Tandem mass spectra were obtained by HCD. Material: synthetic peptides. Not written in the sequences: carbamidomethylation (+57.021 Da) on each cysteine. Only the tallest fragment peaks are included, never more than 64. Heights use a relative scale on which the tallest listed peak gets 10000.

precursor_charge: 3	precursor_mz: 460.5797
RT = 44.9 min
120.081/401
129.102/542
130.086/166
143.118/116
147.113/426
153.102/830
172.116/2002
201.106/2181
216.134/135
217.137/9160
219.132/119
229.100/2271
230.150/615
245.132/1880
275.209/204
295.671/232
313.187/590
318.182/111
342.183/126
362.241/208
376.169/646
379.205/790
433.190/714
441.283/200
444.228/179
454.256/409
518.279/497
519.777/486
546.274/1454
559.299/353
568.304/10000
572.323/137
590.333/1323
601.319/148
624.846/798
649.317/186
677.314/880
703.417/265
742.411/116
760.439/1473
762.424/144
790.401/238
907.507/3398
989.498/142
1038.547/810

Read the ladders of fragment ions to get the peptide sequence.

For precursor m/z 460.5797 and charge 3+: neutral mass 1378.717 Da.

y series, read from the C-terminus, starting from water plus a proton (19.018):
y1 147.113: +128.095 = K
y2 275.209: +128.096 = K
y3 362.241: +87.032 = S
y5 590.333: +228.092 = a gap (could be D + L/I, or E + V, or M + P, or N + N, in either order)
y6 703.417: +113.084 = L/I
y7 760.439: +57.022 = G
y8 907.507: +147.068 = F
y9 1038.547: +131.040 = M
Spacing between the final y ion and MH+: 341.18 = a stretch that the mass alone does not identify

b series (read from the N-terminus; start 1.007, a proton):
b2 245.132: +244.125 = a gap (could be F + P, or L/I + M, in either order)
b3 342.183: +97.051 = P
b? 677.314: +335.131 = a stretch that the mass alone does not identify
b? 790.401: +113.087 = L/I

Partial sequence: [244.125]PMFGL[228.092]SKK. L = Leu or Ile.

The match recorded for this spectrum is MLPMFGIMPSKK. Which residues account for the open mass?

244.125 = ML (calculated 244.125)
228.092 = MP (calculated 228.093)
The peptide's calculated mass is 1378.718 Da.

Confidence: confident, 99%
Identified fragments: immonium F (120.081), y1-H2O (129.102), y1-NH3 (130.086), y1 (147.113), internal-PM-CO (201.106), internal-SK (216.134), a2 (217.137), internal-PM (229.100), y4²⁺ (230.150), b2 (245.132), y2 (275.209), y5²⁺ (295.671), internal-PSK (313.187), internal-FGI (318.182), b3 (342.183), y3 (362.241), internal-PMF (376.169), y10³⁺ (379.205), internal-PMFG (433.190), y4-H2O (441.283), internal-MPSK (444.228), y8²⁺ (454.256), y9²⁺ (519.777), internal-PMFGI (546.274), y10-H2O²⁺ (559.299), y10²⁺ (568.304), y5-H2O (572.323), y5 (590.333), y11²⁺ (624.846), a6 (649.317), b6 (677.314), y6 (703.417), y7 (760.439), b7 (790.401), y8 (907.507), y9 (1038.547)